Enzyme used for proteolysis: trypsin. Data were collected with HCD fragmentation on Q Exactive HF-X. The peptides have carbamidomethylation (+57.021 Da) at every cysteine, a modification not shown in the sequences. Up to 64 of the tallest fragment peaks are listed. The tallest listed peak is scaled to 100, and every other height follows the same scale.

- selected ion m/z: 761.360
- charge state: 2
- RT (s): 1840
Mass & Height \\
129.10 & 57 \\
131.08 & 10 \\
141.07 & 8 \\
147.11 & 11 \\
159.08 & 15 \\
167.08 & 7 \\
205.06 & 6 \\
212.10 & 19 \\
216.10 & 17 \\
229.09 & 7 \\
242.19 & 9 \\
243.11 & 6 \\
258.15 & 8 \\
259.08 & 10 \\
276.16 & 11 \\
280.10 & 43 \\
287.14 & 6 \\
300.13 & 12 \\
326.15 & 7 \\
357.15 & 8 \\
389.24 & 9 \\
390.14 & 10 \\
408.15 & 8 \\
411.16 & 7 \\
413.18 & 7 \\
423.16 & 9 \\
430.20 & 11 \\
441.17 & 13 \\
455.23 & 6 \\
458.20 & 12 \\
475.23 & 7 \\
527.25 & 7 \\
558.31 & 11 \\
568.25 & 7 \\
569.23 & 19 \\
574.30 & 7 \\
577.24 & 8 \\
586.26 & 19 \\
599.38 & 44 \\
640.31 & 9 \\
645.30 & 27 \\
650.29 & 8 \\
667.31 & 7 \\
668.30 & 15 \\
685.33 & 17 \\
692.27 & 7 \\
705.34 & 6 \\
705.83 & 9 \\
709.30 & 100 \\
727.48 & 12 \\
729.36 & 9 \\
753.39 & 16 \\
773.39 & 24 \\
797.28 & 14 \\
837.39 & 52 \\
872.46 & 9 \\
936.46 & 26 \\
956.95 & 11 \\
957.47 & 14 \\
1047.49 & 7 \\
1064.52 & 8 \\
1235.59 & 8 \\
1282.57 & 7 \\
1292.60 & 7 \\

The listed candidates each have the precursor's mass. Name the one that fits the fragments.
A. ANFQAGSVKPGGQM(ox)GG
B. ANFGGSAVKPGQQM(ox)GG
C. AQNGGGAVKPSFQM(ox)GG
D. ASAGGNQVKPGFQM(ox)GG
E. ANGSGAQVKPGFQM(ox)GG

Option D, ASAGGNQVKPGFQM(ox)GG.

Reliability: 0.99
Ions assigned: 709.30 = y7, 837.39 = y8, 280.10 = y3, 645.30 = y7-CH4SO, 936.46 = y9, 773.39 = y8-CH4SO, 212.10 = b3-H2O, 569.23 = b7-NH3, 586.26 = b7, 216.10 = y3-CH4SO, 685.33 = b8, 159.08 = b2, 668.30 = b8-NH3, 441.17 = b6-NH3, 300.13 = int GNQ, 458.20 = b6, 430.20 = a6, 131.08 = a2, 390.14 = y4-H2O, 872.46 = y9-CH4SO, 729.36 = precursor-CH4SO 2+, 408.15 = y4, 1064.52 = y10, 357.15 = int GGNQ, 1235.59 = y12, 141.07 = b2-H2O, 577.24 = int PGFQM(ox), 1047.49 = y10-NH3, 692.27 = y7-NH3, 229.09 = int GGN, 1292.60 = y13, 568.25 = b7-H2O, 667.31 = b8-H2O, 326.15 = b5-H2O, 243.11 = int NQ, 205.06 = int M(ox)G, 287.14 = b4